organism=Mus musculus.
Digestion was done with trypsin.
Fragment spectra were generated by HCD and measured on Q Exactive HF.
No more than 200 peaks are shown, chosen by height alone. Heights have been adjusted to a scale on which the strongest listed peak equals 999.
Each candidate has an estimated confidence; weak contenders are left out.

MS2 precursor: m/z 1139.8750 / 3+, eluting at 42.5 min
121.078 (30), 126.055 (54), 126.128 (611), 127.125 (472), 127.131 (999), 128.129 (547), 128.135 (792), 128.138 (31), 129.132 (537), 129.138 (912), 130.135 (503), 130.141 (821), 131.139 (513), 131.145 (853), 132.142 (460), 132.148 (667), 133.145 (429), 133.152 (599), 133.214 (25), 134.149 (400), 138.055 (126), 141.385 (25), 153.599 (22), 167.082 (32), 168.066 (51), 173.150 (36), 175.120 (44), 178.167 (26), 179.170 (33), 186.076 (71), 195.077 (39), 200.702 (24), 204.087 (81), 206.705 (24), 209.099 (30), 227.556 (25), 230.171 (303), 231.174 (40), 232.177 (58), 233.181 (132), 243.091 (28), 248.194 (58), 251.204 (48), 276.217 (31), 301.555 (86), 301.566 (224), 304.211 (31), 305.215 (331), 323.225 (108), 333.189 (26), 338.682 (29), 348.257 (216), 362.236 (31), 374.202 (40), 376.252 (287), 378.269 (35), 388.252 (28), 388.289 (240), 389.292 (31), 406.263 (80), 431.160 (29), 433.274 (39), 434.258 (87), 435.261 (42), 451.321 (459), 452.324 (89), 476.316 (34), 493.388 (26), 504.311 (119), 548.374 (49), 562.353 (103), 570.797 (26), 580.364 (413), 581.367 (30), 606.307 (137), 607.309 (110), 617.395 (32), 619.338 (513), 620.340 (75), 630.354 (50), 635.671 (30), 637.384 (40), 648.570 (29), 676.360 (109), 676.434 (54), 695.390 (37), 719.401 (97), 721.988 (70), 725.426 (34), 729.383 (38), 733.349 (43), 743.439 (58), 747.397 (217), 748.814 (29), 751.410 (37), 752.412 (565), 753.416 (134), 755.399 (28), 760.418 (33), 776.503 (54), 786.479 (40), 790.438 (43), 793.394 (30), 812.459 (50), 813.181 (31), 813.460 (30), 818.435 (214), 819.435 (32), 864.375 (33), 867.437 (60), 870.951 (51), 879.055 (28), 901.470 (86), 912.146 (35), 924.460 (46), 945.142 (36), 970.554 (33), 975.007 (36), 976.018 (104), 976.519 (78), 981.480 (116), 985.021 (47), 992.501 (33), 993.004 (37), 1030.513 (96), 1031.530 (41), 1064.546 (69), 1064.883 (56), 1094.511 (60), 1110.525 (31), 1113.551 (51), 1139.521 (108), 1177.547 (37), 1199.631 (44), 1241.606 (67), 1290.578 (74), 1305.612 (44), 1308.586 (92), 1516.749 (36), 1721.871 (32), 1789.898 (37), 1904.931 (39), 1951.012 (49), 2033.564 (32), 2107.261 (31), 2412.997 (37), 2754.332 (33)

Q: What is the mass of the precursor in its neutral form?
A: It is 3416.603 Da, since (m/z − 1.00728) × 3 gives that value.

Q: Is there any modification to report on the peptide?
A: Yes, the peptide has a TMTpro tag on the N-terminus, oxidation on M7, oxidation on M9, a TMTpro tag on K13, phosphorylation on S14 and a TMTpro tag on K23.

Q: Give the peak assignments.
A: 127.131 reporter | 129.138 reporter | 131.145 reporter | 130.141 reporter | 128.135 reporter | 132.148 reporter | 126.128 reporter | 133.152 reporter | 752.412 y4 | 128.129 reporter | 129.132 reporter | 131.139 reporter | 619.338 b3 | 130.135 reporter | 127.125 reporter | 132.142 reporter | 451.321 y1 | 133.145 reporter | 580.364 y2 | 134.149 reporter | 305.215 intact tag | 376.252 b1 | 747.397 b5 | 348.257 a1 | 818.435 b6 | 753.416 y4 13C | 504.311 b2 | 981.480 y7 | 676.360 b4 | 976.018 y13-H3PO4++ | 562.353 y2-H2O | 719.401 a5 | 1030.513 b8-CH4SO | 1308.586 y10-H3PO4 | 452.324 y1 13C | 901.470 b7-CH4SO | 976.519 y13-H3PO4++ 13C | 620.340 b3 13C | 1094.511 b8 | 867.437 y5 | 870.951 y11-H3PO4++ | 924.460 y6 | 1305.612 b10-CH4SO | 790.438 a6 | 729.383 b5-H2O | 1177.547 b9-CH4SO | 695.390 y3 | 476.316 a2 | 819.435 b6 13C | 1110.525 y8 | 128.138 reporter | 581.367 y2 13C

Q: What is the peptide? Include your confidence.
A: [TMTpro]-AQDGAAM[Oxidation]EM[Oxidation]QPLK[TMTpro]S[Phospho]EEGGDGDEK[TMTpro]
Confidence: 99%

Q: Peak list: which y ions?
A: y1, y2, y3, y4, y5, y6, y7 and y8.